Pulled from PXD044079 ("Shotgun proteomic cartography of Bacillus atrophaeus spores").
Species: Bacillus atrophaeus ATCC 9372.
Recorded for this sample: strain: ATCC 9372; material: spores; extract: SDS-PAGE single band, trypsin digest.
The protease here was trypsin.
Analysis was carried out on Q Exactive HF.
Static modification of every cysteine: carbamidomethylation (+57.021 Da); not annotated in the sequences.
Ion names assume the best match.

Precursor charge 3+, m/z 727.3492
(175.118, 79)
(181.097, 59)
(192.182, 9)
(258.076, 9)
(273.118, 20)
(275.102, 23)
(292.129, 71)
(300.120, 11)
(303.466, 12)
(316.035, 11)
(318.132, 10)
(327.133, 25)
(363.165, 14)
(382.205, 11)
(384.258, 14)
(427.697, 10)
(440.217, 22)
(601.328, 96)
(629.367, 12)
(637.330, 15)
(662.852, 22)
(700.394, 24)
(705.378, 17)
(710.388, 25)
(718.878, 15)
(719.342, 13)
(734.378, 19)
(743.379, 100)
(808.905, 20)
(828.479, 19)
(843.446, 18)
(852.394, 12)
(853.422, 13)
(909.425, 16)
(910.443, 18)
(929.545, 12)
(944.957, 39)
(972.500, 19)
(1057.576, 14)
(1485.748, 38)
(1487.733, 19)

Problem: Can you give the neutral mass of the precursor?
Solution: The value is 2179.026 Da, the product of (m/z − 1.00728) and 3.

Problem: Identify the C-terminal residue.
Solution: Arginine, i.e. R.

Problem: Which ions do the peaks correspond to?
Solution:
m/z 175.118: y(1)+ +R
m/z 601.328: y(5)+
m/z 700.394: y(6)+ +V
m/z 828.479: y(7)+ +K
m/z 929.545: y(8)+ +T
m/z 637.330: y(11)++ +DTQ
m/z 1485.748: y(13)+ +PD
m/z 743.379: y(13)++
m/z 808.905: y(14)++ +M
m/z 909.425: y(16)++ +NS
m/z 944.957: y(17)++ +A
m/z 292.129: b(2)+ +YQ
m/z 363.165: b(3)+ +A
m/z 273.118: y(2)-NH3+
m/z 734.378: y(13)-H2O++
m/z 275.102: b(2)-NH3+

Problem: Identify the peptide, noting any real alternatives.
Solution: YQANSMPDDTQTKVPTIDR
Est. probability: 99%

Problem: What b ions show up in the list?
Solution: b2 and b3.

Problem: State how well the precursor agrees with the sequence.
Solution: Compared with the calculated m/z (727.3478), the error amounts to +1.9 ppm.

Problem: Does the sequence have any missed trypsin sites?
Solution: 1; cleavage was missed after K13.

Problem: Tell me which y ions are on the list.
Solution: y1, y5, y6, y7, y8, y11, y13, y14, y16 and y17.